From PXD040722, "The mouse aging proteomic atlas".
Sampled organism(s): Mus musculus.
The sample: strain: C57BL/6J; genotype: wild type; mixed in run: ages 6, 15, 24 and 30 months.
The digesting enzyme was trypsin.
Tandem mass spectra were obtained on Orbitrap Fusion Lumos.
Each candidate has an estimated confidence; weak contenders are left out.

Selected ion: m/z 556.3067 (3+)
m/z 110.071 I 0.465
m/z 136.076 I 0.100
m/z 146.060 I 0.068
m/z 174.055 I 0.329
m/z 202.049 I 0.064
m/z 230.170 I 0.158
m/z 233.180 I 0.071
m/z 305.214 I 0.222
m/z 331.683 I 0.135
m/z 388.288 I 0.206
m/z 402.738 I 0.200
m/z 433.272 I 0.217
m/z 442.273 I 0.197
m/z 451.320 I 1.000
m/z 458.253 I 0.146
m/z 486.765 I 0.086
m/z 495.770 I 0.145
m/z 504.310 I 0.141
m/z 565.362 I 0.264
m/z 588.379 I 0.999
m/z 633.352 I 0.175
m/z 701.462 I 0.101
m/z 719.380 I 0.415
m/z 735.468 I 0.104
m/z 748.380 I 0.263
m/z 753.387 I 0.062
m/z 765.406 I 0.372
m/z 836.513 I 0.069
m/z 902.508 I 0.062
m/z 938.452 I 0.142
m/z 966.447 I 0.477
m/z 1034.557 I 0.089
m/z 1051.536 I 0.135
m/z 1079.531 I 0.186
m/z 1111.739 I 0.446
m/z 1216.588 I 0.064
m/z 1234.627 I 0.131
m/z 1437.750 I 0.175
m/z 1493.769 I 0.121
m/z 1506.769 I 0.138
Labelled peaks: y(1)+ +K[TMTpro] = 451.320, y(2)+ +H = 588.379, y(3)+ +L = 701.462, y(5)+ +DW[Dioxidation] = 1034.557, y(7)+ +AE = 1234.627, b(1)+ +[TMTpro]-Q = 433.272, b(2)+ +A = 504.310, b(3)+ +E = 633.352, b(4)+ +D = 748.380, b(5)+ +W[Dioxidation] = 966.447, b(6)+ +L = 1079.531, b(7)+ +H = 1216.588, y(4)-NH3+ = 902.508, a(5)+ = 938.452, a(6)+ = 1051.536, imm(H) = 110.071, cleaved tag = 305.214
Call: [TMTpro]-QAEDW[Dioxidation]LHK[TMTpro]
ID confidence: 0.90
Lower-ranked matches: none in contention
Formula: C62[13C]14H117N15[15N]4O22 | Monoisotopic mass: 1665.8972 Da | Mass error: +0.7 ppm | Share of listed intensity explained: 54% | Organism: Mus musculus | Observed mass: 1665.898 Da | Residues the ladder does not order: none